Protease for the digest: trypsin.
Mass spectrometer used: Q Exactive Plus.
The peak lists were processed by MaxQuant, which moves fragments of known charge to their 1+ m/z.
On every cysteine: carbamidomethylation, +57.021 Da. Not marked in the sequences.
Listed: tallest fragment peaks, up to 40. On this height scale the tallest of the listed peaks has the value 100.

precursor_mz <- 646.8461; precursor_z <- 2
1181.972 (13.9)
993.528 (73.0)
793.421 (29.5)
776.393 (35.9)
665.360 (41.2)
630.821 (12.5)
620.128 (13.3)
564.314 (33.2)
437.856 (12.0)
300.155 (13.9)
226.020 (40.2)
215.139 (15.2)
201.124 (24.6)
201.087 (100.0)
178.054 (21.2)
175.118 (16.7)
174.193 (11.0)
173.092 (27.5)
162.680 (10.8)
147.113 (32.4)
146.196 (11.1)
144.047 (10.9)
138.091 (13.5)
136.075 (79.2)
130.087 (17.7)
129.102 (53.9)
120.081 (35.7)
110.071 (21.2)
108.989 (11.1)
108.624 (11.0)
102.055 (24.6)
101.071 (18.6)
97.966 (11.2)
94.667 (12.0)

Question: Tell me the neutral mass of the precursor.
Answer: Subtract 1.00728 from the m/z and multiply the result by 2: 1291.678 Da.

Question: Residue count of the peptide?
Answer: 12 residues.

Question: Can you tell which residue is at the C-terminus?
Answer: Lysine (K)

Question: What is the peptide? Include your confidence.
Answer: AEVSLQTGNFVK
Confidence: confident
Competing matches: none found

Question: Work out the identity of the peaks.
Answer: 201.09 = b2+; 993.53 = y9+; 129.10 = y1-H2O+; 665.36 = y6+; 776.39 = y7-NH3+; 120.08 = immonium F; 564.31 = y5+; 147.11 = y1+; 793.42 = y7+; 173.09 = a2+; 201.12 = internal SL; 102.06 = immonium E; 101.07 = immonium Q; 130.09 = y1-NH3+; 300.16 = b3+

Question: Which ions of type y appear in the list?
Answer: y1, y5, y6, y7 and y9.